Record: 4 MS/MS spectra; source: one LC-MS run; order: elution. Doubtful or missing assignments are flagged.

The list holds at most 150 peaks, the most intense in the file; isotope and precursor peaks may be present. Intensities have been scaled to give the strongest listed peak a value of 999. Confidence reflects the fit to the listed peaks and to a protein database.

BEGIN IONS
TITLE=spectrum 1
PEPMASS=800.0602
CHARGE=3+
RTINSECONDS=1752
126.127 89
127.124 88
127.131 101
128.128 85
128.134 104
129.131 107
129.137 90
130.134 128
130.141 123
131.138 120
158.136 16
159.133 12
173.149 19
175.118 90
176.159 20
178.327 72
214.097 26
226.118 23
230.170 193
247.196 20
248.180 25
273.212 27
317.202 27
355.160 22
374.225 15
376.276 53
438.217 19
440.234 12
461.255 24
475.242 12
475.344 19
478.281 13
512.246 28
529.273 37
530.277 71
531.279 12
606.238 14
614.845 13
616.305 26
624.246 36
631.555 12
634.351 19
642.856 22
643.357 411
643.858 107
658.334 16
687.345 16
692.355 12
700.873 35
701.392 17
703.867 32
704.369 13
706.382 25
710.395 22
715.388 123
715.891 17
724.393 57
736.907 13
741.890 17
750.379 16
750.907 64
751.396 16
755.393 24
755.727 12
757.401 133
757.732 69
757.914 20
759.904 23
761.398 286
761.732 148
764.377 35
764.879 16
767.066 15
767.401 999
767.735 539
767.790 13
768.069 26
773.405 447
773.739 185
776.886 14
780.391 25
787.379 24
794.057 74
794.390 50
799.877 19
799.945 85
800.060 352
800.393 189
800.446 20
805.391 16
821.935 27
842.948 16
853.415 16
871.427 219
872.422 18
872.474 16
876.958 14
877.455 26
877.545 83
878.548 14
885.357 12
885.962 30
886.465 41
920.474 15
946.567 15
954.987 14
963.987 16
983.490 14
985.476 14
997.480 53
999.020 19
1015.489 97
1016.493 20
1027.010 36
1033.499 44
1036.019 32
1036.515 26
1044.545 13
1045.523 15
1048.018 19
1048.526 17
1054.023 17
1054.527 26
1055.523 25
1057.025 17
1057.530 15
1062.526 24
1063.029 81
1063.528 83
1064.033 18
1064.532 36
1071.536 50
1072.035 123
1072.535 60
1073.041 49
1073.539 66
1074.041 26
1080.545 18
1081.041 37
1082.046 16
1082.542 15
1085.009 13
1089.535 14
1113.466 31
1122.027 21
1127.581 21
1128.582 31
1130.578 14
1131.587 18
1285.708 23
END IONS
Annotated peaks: 175.118 (y1 +R), 529.273 (y4 +PQE), 616.305 (y5 +S), 687.345 (y6 +A), 871.427 (y8 +PS), 614.845 (y9^2 +K(tmt)), 1285.708 (y10 +G), 643.357 (y10^2), 700.873 (y11^2 +D), 821.935 (y13^2 +EL), 885.962 (y14^2 +Q), 317.202 (b1 +(tmt)-S), 374.225 (b2 +G), 461.255 (b3 +S), 885.357 (b6 +S(ph)QE), 1113.466 (b8 +LD), 764.377 (b10^2 +GK(tmt)), 1048.018 (b16^2), 512.246 (y4-NH3), 853.415 (y8-H2O), 634.351 (y10-H2O^2), 692.355 (y11-NH3^2), 876.958 (y14-H2O^2), 877.455 (y14-NH3^2), 920.474 (y15-H3PO4^2), 963.987 (y16-H3PO4^2), 530.277 (b4-H3PO4), 658.334 (b5-H3PO4), 787.379 (b6-H3PO4), 1015.489 (b8-H3PO4), 715.388 (b10-H3PO4^2), 842.948 (b13-H3PO4^2), 886.465 (b14-H3PO4^2), 999.020 (b16-H3PO4^2), 767.401 (prec-H3PO4^3), 794.057 (prec-H2O^3), 800.060 (prec^3), 226.118 (PQ internal), 355.160 (PQE internal), 230.170 (cleaved tag), 126.127 (tag reporter), 127.124 (tag reporter), 127.131 (tag reporter), 128.128 (tag reporter), 128.134 (tag reporter), 129.131 (tag reporter), 129.137 (tag reporter), 130.134 (tag reporter), 130.141 (tag reporter), 131.138 (tag reporter), 531.279 (b4-H3PO4 M+1), 643.858 (y10^2 M+1), 715.891 (b10-H3PO4^2 M+1), 764.879 (b10^2 M+1), 767.735 (prec-H3PO4^3 M+1), 768.069 (prec-H3PO4^3 M+2), 794.390 (prec-H2O^3 M+1), 800.393 (prec^3 M+1), 1016.493 (b8-H3PO4 M+1), 1048.526 (b16^2 M+1)
Proposed sequence: (tmt)-SGSS(ph)QELDGK(tmt)PSASPQER 0.98

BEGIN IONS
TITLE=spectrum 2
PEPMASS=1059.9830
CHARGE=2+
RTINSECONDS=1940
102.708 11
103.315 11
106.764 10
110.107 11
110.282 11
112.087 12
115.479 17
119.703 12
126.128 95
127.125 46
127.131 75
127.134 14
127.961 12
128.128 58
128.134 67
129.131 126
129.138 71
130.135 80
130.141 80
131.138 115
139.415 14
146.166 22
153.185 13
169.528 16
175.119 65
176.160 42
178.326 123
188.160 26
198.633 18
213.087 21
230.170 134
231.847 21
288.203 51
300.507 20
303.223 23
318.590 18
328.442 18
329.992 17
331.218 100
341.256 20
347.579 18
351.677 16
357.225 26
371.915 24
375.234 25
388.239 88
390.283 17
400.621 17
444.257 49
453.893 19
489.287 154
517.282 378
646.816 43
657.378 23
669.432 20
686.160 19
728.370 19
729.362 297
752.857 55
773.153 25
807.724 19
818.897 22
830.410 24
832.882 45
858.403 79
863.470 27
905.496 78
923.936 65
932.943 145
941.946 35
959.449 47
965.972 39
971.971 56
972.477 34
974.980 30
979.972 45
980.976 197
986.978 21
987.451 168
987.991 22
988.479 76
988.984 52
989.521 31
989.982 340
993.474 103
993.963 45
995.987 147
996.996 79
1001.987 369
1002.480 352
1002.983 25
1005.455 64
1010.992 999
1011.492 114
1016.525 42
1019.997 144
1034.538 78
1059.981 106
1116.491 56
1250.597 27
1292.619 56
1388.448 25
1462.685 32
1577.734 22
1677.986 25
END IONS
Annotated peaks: 175.119 (y1 +R), 288.203 (y2 +I), 331.218 (b1 +(tmt)-T), 388.239 (b2 +G), 517.282 (b3 +E), 729.362 (b5 +PD), 858.403 (b6 +E), 987.451 (b7 +E), 1116.491 (b8 +E), 1577.734 (b12), 832.882 (b13^2 +S), 357.225 (y3-H3PO4), 444.257 (y4-H3PO4), 905.496 (y8-H3PO4), 1034.538 (y9-H3PO4), 1292.619 (y11-H3PO4), 646.816 (y11-H3PO4^2), 752.857 (y13-H3PO4^2), 923.936 (b15-H3PO4^2), 303.223 (a1), 489.287 (a3), 830.410 (a6), 959.449 (a7), 1010.992 (prec-H3PO4^2), 1059.981 (prec^2), 213.087 (PD internal), 112.087 (immonium R-NH3), 230.170 (cleaved tag), 126.128 (tag reporter), 127.125 (tag reporter), 127.131 (tag reporter), 127.134 (tag reporter), 128.128 (tag reporter), 128.134 (tag reporter), 129.131 (tag reporter), 129.138 (tag reporter), 130.135 (tag reporter), 130.141 (tag reporter), 131.138 (tag reporter), 1011.492 (prec-H3PO4^2 M+1)
Proposed sequence: (tmt)-TGEPDEEEGTFRSS(ph)IR 0.65 or (tmt)-TGEPDEEEGTFRS(ph)SIR 0.35

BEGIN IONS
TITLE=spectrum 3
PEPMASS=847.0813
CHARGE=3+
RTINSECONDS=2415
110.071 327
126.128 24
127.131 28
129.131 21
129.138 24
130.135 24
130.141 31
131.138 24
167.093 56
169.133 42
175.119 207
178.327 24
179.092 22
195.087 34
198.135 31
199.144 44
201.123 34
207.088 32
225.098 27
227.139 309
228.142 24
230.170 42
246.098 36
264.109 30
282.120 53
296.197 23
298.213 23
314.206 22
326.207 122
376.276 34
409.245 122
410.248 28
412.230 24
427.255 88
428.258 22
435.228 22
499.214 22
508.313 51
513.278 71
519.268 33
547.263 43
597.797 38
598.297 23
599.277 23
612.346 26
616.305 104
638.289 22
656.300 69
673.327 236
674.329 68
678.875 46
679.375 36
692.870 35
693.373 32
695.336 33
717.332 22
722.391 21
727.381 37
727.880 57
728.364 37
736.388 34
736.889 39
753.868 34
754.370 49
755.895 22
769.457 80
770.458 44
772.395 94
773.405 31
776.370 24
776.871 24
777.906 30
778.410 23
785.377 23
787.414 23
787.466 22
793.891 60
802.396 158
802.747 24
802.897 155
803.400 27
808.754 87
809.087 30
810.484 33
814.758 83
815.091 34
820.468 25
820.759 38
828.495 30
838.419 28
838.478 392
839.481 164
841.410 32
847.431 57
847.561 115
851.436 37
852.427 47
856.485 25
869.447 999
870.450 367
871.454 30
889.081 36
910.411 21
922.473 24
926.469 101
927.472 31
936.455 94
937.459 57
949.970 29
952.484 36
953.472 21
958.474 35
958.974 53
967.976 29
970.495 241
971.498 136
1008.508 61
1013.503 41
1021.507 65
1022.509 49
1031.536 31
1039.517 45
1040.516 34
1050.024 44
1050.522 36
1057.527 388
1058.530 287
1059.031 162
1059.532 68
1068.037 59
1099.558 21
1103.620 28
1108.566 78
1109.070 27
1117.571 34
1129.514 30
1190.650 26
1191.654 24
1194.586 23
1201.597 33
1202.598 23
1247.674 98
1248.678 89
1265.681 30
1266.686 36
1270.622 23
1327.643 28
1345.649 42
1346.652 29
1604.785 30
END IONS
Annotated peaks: 175.119 (y1 +R), 616.305 (y5), 673.327 (y6 +G), 772.395 (y7 +V), 869.447 (y8 +P), 435.228 (y8^2), 970.495 (y9 +T), 1057.527 (y10 +S), 1194.586 (y11 +H), 597.797 (y11^2), 753.868 (y15^2), 802.396 (y16^2 +P), 227.139 (b2 +(ac)-AL), 326.207 (b3 +V), 427.255 (b4 +T), 769.457 (b7 +VSR), 936.455 (b8 +S(ph)), 1201.597 (b11 +PPA), 1345.649 (b13 +SG), 785.377 (b15^2 +HS), 599.277 (y5-NH3), 656.300 (y6-NH3), 851.436 (y8-H2O), 852.427 (y8-NH3), 952.484 (y9-H2O), 953.472 (y9-NH3), 1039.517 (y10-H2O), 958.474 (y19-H3PO4^2), 409.245 (b4-H2O), 508.313 (b5-H2O), 838.478 (b8-H3PO4), 1103.620 (b11-H3PO4), 1190.650 (b12-H3PO4), 1270.622 (b12-H2O), 1247.674 (b13-H3PO4), 1327.643 (b13-H2O), 692.870 (b14-H3PO4^2), 736.388 (b15-H3PO4^2), 776.370 (b15-H2O^2), 199.144 (a2), 298.213 (a3), 841.410 (prec-NH3^3), 167.093 (GH-CO internal), 195.087 (GH internal), 201.123 (VT internal), 207.088 (HS-H2O internal), 225.098 (HS internal), 264.109 (SGH-H2O internal), 282.120 (SGH internal), 296.197 (LVT-H2O internal), 314.206 (LVT internal), 547.263 (PPASGH internal), 110.071 (immonium H), 126.128 (tag reporter), 127.131 (tag reporter), 129.131 (tag reporter), 129.138 (tag reporter), 130.135 (tag reporter), 130.141 (tag reporter), 131.138 (tag reporter), 228.142 (b2 M+1), 410.248 (b4-H2O M+1), 428.258 (b4 M+1), 598.297 (y11^2 M+1), 674.329 (y6 M+1), 693.373 (b14-H3PO4^2 M+1), 736.889 (b15-H3PO4^2 M+1), 754.370 (y15^2 M+1), 770.458 (b7 M+1), 773.405 (y7 M+1), 776.871 (b15-H2O^2 M+1), 802.897 (y16^2 M+1), 803.400 (y16^2 M+2), 839.481 (b8-H3PO4 M+1), 870.450 (y8 M+1), 871.454 (y8 M+2), 937.459 (b8 M+1), 958.974 (y19-H3PO4^2 M+1), 971.498 (y9 M+1), 1040.516 (y10-H2O M+1), 1058.530 (y10 M+1), 1059.532 (y10 M+2), 1191.654 (b12-H3PO4 M+1), 1202.598 (b11 M+1), 1248.678 (b13-H3PO4 M+1), 1346.652 (b13 M+1)
Proposed sequence: (ac)-ALVTVSRS(ph)PPASGHSTPVGPTQDR 0.98

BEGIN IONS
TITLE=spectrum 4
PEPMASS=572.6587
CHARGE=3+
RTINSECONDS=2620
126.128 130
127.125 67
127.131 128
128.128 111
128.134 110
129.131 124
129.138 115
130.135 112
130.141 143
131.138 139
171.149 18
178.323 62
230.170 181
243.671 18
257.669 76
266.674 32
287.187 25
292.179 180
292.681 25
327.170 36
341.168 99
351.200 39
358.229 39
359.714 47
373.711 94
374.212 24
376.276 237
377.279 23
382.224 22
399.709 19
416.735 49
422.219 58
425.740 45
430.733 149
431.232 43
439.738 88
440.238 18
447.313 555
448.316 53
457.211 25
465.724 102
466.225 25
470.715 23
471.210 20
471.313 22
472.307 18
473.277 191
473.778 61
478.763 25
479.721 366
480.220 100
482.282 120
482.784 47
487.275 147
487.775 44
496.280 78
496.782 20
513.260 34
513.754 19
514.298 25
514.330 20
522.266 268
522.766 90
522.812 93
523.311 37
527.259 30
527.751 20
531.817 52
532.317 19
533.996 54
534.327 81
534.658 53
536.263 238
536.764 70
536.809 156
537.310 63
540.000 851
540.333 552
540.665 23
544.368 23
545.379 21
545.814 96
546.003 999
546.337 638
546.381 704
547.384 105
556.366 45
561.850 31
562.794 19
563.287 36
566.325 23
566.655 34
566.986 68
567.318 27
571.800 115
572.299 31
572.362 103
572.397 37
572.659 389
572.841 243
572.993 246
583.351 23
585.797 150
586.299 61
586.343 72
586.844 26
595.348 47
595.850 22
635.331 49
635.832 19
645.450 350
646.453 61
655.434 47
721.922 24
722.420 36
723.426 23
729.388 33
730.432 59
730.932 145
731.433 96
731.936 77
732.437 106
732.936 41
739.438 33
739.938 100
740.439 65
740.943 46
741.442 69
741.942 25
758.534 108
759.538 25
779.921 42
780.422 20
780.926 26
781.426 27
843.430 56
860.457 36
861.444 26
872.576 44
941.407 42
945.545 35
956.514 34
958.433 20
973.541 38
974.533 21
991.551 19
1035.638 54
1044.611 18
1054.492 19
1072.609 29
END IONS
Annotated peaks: 376.276 (y1 +K(tmt)), 447.313 (y2 +A), 546.381 (y3 +V), 645.450 (y4 +V), 758.534 (y5 +L), 872.576 (y6 +N), 1035.638 (y7 +Y), 358.229 (b1 +(tmt)-Q), 514.330 (b2 +R), 257.669 (b2^2), 341.168 (b3^2 +S(ph)), 958.433 (b5 +YN), 479.721 (b5^2), 536.263 (b6^2 +L), 585.797 (b7^2 +V), 635.331 (b8^2 +V), 583.351 (b3-H3PO4), 292.179 (b3-H3PO4^2), 373.711 (b4-H3PO4^2), 860.457 (b5-H3PO4), 941.407 (b5-NH3), 430.733 (b5-H3PO4^2), 470.715 (b5-H2O^2), 471.210 (b5-NH3^2), 973.541 (b6-H3PO4), 1054.492 (b6-NH3), 487.275 (b6-H3PO4^2), 527.259 (b6-H2O^2), 527.751 (b6-NH3^2), 1072.609 (b7-H3PO4), 536.809 (b7-H3PO4^2), 586.343 (b8-H3PO4^2), 540.000 (prec-H3PO4^3), 566.655 (prec-H2O^3), 566.986 (prec-NH3^3), 572.659 (prec^3), 230.170 (cleaved tag), 126.128 (tag reporter), 127.125 (tag reporter), 127.131 (tag reporter), 128.128 (tag reporter), 128.134 (tag reporter), 129.131 (tag reporter), 129.138 (tag reporter), 130.135 (tag reporter), 130.141 (tag reporter), 131.138 (tag reporter), 292.681 (b3-H3PO4^2 M+1), 374.212 (b4-H3PO4^2 M+1), 377.279 (y1 M+1), 431.232 (b5-H3PO4^2 M+1), 448.316 (y2 M+1), 480.220 (b5^2 M+1), 487.775 (b6-H3PO4^2 M+1), 536.764 (b6^2 M+1), 537.310 (b7-H3PO4^2 M+1), 540.333 (prec-H3PO4^3 M+1), 540.665 (prec-H3PO4^3 M+2), 547.384 (y3 M+1), 567.318 (prec-NH3^3 M+1), 572.993 (prec^3 M+1), 586.299 (b7^2 M+1), 586.844 (b8-H3PO4^2 M+1), 635.832 (b8^2 M+1), 646.453 (y4 M+1), 759.538 (y5 M+1)
Proposed sequence: (tmt)-QRS(ph)YNLVVAK(tmt) 0.99

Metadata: The sample was obtained from Mus musculus. Recorded for this sample: strain: C57BL/6J; material: quadriceps muscle; extract: TiO2 phosphopeptide enrichment (acetyl-lysine flow-through); sex: male; mixed groups: young, aged, aged + Corylin, pooled reference. The proteins had been digested by trypsin. Acquired on Orbitrap Fusion Lumos.